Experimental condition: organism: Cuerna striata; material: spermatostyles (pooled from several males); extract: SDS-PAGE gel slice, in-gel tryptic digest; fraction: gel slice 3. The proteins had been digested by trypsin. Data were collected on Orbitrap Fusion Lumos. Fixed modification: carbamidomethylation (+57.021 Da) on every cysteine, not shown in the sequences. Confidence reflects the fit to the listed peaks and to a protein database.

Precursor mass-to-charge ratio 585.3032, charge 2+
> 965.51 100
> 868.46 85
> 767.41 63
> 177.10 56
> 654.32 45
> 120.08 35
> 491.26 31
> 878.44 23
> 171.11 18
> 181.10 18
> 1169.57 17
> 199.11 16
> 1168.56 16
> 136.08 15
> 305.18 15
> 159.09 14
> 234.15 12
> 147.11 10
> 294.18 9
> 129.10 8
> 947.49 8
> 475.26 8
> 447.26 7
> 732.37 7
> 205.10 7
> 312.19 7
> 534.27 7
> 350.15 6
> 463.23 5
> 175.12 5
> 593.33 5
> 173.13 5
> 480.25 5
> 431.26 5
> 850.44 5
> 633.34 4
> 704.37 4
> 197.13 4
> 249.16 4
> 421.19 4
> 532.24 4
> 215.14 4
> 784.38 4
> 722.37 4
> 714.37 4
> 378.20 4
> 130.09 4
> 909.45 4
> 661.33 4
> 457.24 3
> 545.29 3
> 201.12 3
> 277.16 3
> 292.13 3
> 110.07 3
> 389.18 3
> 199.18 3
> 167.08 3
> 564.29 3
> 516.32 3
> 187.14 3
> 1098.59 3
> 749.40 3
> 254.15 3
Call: GFPTLYWASK
Chance of being right: 0.99
Formula: C58H80N12O14
Error: +0.1 ppm
Measured neutral mass: 1168.592 Da
Annotated peaks: imm F (120.08); y1-18 (129.10); y1-17 (130.09); imm Y (136.08); y1 (147.11); imm W (159.09); internal PT-28 (171.11); a2 (177.10); internal PT-18 (181.10); internal TL-28 (187.14); internal TL-18 (197.13); internal PT (199.11); b2 (205.10); internal TL (215.14); y2 (234.15); internal LY-28 (249.16); internal LY (277.16); internal PTL-18 (294.18); y3 (305.18); internal PTL (312.19); internal YW (350.15); internal TLY (378.20); internal YWA (421.19); internal LYW (463.23); internal PTLY (475.26); y4 (491.26); internal LYWA (534.27); y5 (654.32); b6-18 (661.33); internal PTLYWA (732.37); y6-18 (749.40); y6 (767.41); y7-18 (850.44); y7 (868.46); y8-18 (947.49); y8 (965.51)